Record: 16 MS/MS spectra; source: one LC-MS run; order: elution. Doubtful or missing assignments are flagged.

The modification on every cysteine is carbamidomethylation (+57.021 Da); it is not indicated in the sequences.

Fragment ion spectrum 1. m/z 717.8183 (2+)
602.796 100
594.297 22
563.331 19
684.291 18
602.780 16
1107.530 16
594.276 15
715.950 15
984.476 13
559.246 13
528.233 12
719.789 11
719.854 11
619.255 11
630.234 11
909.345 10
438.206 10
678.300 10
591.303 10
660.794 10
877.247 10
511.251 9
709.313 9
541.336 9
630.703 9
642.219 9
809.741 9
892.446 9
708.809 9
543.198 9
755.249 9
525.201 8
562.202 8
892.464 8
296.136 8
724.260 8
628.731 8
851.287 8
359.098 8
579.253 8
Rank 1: DDPSQSTNVSGEAK (prob. 40%)
What each peak is:
438.206 → y9-NH3²⁺
525.201 → b5-H2O
543.198 → b5
594.276 → y12-NH3²⁺
602.796 → y12²⁺
630.234 → b6
708.809 → prec-H2O²⁺
709.313 → prec-NH3²⁺
892.446 → y9
1107.530 → y11

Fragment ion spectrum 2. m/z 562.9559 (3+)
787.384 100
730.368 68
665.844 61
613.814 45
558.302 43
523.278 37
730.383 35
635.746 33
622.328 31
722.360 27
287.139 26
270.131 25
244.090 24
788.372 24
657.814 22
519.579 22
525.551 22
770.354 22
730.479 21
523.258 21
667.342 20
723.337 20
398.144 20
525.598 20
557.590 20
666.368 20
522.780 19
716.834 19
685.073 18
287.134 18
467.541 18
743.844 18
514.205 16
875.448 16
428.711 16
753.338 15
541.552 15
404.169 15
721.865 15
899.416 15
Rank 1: not identified

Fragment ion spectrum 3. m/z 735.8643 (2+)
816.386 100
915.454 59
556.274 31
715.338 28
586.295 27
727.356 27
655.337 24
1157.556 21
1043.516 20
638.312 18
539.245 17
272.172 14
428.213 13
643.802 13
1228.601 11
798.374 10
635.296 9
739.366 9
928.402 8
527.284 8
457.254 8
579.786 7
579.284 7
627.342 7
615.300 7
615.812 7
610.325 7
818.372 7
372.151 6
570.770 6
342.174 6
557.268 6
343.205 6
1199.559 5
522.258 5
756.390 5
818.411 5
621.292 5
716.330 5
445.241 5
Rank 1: ALENQVTEENAPR (prob. 99%)
What each peak is:
272.172 → y2
343.205 → y3
372.151 → internal-ENQ
428.213 → b4
457.254 → y4
522.258 → y9²⁺
539.245 → b5-NH3
556.274 → b5
570.770 → y10-NH3²⁺
579.284 → y10²⁺
579.786 → y10²⁺+i
586.295 → y5
635.296 → y11-NH3²⁺
638.312 → b6-NH3
643.802 → y11²⁺
655.337 → b6
715.338 → y6
727.356 → prec-NH3²⁺
739.366 → b7-NH3
756.390 → b7
798.374 → y7-H2O
816.386 → y7
915.454 → y8
1043.516 → y9
1157.556 → y10
1199.559 → b11

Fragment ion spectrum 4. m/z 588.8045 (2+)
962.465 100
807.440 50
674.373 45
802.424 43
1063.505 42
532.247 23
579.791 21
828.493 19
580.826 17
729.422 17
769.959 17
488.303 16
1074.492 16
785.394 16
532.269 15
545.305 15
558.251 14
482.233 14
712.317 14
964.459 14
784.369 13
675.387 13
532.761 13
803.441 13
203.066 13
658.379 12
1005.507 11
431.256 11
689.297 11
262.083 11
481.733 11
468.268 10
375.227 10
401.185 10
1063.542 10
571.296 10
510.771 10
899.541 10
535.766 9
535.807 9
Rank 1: EM(+15.99)AVALNANVK via the M+1 peak (prob. 85%)
What each peak is:
431.256 → y4
545.305 → y5
579.791 → prec-NH3²⁺
658.379 → y6
729.422 → y7
828.493 → y8
899.541 → y9

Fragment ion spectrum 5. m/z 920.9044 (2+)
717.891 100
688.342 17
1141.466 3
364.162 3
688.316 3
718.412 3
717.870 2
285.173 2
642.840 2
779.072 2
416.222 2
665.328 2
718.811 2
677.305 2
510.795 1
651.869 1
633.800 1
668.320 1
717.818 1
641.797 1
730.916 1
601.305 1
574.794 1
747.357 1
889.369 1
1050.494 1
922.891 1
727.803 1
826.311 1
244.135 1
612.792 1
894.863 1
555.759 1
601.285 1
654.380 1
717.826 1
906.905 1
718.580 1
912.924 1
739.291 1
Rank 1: AASSGGGIVSDLSCQSCGK (prob. 75%)
What each peak is:
364.162 → y3
601.285 → b8
677.305 → y12²⁺
739.291 → y6
826.311 → y7
1141.466 → y10

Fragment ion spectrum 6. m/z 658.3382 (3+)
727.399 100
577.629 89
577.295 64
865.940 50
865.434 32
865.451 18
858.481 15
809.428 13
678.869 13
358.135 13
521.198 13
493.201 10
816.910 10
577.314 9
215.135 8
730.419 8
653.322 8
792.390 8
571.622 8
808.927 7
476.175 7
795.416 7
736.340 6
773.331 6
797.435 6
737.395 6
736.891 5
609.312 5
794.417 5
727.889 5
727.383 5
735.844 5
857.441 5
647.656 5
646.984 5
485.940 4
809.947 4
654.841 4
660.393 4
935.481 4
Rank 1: ELPCGKTQ(+0.98)TVQAHYVLK (prob. 35%); ELPCGKTQTVQAHYVLK via the M+1 peak (prob. 15%)
The extra dalton could be deamidation or an isotope peak.
What each peak is for the first candidate:
215.135 → a2
730.419 → y6
737.395 → y13²⁺
857.441 → y15-NH3²⁺
858.481 → y7
865.940 → y15²⁺

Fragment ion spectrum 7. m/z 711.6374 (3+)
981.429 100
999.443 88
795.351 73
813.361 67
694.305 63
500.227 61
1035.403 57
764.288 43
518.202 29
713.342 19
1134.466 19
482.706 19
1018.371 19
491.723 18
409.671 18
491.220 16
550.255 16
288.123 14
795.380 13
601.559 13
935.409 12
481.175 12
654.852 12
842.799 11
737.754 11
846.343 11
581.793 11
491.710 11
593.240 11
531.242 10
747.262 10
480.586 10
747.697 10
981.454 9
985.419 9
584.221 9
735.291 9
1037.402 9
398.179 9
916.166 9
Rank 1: QYANDN(+0.98)GVDGVWTYDDATK (prob. 45%); QYAN(+0.98)DNGVDGVWTYDDATK (prob. 10%)
The peaks do not settle the modification site.
What each peak is for the first candidate:
398.179 → y7-H2O²⁺
491.220 → y8-H2O²⁺
491.710 → y8-NH3²⁺
491.723 → y8-H2O²⁺+i
500.227 → y8²⁺
531.242 → y5-H2O
694.305 → y6-H2O
747.262 → b7-NH3
764.288 → b7
795.351 → y7-H2O
813.361 → y7
846.343 → b8-NH3
981.429 → y8-H2O
999.443 → y8
1018.371 → b10-NH3
1035.403 → b10
1134.466 → b11

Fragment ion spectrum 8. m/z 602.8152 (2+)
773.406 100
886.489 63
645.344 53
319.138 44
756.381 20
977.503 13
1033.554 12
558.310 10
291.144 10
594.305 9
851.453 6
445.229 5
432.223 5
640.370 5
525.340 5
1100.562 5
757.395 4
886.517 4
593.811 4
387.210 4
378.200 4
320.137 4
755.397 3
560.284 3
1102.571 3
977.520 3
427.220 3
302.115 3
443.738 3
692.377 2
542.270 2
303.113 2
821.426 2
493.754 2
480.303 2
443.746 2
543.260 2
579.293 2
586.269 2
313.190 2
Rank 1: LGFGRNQLHY (prob. 40%)
What each peak is:
319.138 → y2
378.200 → b7-H2O²⁺
387.210 → b7²⁺
432.223 → y3
443.746 → b8²⁺
542.270 → y4-H2O
543.260 → y4-NH3
560.284 → y4
593.811 → prec-H2O²⁺
594.305 → prec-NH3²⁺
645.344 → b6
755.397 → b7-H2O
756.381 → b7-NH3
773.406 → b7
886.489 → b8

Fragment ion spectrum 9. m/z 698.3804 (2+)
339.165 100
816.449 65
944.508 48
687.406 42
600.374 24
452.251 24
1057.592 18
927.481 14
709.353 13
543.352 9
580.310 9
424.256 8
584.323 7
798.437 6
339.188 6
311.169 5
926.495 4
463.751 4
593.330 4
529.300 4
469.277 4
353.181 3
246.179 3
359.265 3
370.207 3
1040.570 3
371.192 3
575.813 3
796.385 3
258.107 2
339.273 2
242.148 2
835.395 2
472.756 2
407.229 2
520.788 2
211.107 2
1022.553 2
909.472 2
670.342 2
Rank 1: no peptide assigned

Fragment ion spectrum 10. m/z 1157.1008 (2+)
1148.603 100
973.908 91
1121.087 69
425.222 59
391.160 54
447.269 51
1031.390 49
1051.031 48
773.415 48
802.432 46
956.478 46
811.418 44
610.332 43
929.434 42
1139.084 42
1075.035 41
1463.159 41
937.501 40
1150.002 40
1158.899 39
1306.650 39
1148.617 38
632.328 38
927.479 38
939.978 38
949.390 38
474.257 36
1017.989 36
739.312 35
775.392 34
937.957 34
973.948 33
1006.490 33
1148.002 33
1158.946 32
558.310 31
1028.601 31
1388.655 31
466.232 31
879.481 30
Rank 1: IVNFSSTTGVSGNIGQANYAIAK via the M+1 peak (prob. 25%); PAPTDEVVRNIAISAMEVCLK (prob. 10%)
What each peak is for the first candidate:
610.332 → y12²⁺
773.415 → y16-H2O²⁺
1306.650 → y13

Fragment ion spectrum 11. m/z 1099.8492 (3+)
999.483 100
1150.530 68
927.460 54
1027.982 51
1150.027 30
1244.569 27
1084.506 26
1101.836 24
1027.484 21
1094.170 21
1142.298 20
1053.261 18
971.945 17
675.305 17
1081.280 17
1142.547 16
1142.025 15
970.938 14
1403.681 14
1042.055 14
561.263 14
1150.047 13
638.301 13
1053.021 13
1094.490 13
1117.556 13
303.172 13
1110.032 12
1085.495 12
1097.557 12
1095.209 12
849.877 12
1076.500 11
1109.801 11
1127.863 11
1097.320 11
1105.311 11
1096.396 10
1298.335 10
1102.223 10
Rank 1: not identified

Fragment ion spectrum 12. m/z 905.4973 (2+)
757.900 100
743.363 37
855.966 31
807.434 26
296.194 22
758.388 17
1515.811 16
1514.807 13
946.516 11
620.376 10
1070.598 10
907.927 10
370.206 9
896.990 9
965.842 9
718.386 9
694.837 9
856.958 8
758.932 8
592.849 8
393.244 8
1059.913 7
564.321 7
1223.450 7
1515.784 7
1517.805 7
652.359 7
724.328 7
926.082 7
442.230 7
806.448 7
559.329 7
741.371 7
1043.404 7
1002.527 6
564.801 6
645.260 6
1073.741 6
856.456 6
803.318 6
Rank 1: VPVPDGSLVDLTVELEK (prob. 90%)
What each peak is:
296.194 → b3
393.244 → b4
718.386 → y6
757.900 → y14²⁺
807.434 → y15²⁺
855.966 → y16²⁺
896.990 → prec-NH3²⁺
946.516 → y8
1514.807 → y14
1515.811 → y14+i

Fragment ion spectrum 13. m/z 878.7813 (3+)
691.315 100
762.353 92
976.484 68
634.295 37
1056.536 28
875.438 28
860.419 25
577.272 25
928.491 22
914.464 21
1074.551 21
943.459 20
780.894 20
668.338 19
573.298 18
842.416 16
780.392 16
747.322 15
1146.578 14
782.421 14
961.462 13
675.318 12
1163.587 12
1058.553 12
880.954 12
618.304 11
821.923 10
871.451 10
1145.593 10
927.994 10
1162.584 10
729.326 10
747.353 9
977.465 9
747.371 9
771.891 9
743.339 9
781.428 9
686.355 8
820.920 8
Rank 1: EVNVDDAYEILPKLGEHYMLQR via the M+2 peak (prob. 25%)
What each peak is:
686.355 → y11²⁺
976.484 → y7
1145.593 → y19²⁺
1146.578 → y9

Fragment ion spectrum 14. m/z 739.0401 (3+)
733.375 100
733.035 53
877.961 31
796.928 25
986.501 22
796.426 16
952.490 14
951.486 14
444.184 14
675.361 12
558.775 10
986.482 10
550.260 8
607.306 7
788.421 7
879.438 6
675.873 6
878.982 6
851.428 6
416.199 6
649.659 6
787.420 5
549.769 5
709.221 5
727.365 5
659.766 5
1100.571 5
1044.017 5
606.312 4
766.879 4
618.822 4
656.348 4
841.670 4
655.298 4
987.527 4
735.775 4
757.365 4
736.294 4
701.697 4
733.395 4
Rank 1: QNAFYEILHLPNLTEEQR (prob. 90%)
What each peak is:
444.184 → b4-NH3
549.769 → b9-H2O²⁺
550.260 → b9-NH3²⁺
558.775 → b9²⁺
606.312 → b10-H2O²⁺
618.822 → y10²⁺
675.361 → y11²⁺
733.035 → prec-H2O³⁺
733.375 → prec-NH3³⁺
736.294 → b6-NH3
787.420 → y13-H2O²⁺
796.426 → y13²⁺
796.928 → y13²⁺+i
877.961 → y14²⁺
951.486 → y15²⁺
986.482 → y8
1044.017 → y17²⁺

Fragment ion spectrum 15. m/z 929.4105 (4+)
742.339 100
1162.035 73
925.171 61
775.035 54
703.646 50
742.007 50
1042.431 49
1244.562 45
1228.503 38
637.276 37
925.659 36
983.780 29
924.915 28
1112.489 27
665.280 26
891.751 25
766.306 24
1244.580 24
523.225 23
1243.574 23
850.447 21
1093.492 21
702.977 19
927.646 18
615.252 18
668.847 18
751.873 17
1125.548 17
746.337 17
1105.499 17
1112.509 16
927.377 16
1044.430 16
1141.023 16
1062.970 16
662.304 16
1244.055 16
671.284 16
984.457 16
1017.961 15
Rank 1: M(+15.99)YFLTAHHCGMGTASTAASIVVYWNYQNSTCR via the M+1 peak (prob. 60%)
What each peak is:
523.225 → y4
637.276 → y5
671.284 → b19³⁺
742.007 → b21³⁺
742.339 → b21³⁺+i
775.035 → b22³⁺
924.915 → prec-NH3⁴⁺
925.171 → prec-NH3⁴⁺+i
927.377 → b17²⁺
983.780 → b26³⁺
1042.431 → y8
1062.970 → b20²⁺
1093.492 → b29³⁺
1112.509 → b21²⁺
1162.035 → b22²⁺
1228.503 → y9
1243.574 → b23²⁺

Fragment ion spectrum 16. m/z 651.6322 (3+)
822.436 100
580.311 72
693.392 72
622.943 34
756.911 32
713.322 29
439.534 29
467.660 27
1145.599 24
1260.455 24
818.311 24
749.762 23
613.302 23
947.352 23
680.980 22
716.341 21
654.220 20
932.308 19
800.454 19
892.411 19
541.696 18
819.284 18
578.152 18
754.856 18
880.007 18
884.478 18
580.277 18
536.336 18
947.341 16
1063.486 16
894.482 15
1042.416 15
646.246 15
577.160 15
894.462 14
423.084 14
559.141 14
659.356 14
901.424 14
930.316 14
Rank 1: N(+0.98)GDCELQELAEIYEIR (prob. 85%)
What each peak is:
559.141 → b5-H2O
577.160 → b5
580.311 → y4
693.392 → y5
818.311 → b7
822.436 → y6
930.316 → b8-NH3
947.341 → b8
1042.416 → b9-H2O

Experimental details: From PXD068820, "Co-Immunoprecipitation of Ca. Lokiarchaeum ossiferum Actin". The sample was sourced from Candidatus Lokiarchaeum ossiferum. The study asks which proteins interact with the archaeal actin homologue (Lokiactin) in the Asgard archaeon Candidatus Lokiarchaeum ossiferum, as part of work on actin-dependent protrusion dynamics and crawling motility. Formaldehyde-crosslinked enrichment cultures were lysed, and Lokiactin complexes were immunoprecipitated with an anti-Lokiactin antibody, with IgG beads as the negative control, in replicate pull-downs. The sample: material: formaldehyde-crosslinked cell lysate; treatment: IgG beads (control); extract: immunoprecipitation, on-bead digest. The digest was prepared with trypsin. For these measurements the instrument was timsTOF HT.